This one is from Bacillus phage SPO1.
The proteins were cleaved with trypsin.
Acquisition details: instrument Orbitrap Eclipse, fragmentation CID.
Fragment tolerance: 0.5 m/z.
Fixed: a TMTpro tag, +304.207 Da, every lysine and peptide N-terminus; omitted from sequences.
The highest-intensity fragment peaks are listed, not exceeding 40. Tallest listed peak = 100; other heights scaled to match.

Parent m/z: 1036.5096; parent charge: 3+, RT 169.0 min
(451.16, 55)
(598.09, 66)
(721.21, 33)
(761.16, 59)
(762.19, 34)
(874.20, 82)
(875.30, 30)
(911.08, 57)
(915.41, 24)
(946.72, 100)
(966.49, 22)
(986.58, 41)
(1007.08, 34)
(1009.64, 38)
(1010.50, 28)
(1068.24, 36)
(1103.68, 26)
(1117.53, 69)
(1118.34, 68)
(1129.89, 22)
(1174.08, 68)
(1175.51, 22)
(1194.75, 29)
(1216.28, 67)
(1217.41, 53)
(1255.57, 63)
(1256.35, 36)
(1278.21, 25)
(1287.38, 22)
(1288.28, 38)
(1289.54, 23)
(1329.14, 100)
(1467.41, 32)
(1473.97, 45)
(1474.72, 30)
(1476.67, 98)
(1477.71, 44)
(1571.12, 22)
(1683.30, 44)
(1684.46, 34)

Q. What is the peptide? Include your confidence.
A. DWDENANEYELHAGEGVLYFK
Reliability: high, 99%

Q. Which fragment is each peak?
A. 451.16 is y1, 598.09 is y2, 761.16 is y3, 874.20 is y4, 1216.28 is y8, 1287.38 is y9, 915.41 is y13^2, 1129.89 is y17^2, 721.21 is b3, 1278.21 is b8, 1683.30 is b11, 911.08 is b12^2, 946.72 is b13^2, 1068.24 is b16^2, 1117.53 is b17^2, 1174.08 is b18^2, 1255.57 is b19^2, 1329.14 is b20^2, 966.49 is b14-NH3^2, 762.19 is y3+i, 875.30 is y4+i, 1217.41 is y8+i, 1684.46 is b11+i

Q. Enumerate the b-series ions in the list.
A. b3, b8, b11, b12, b13, b16, b17, b18, b19 and b20.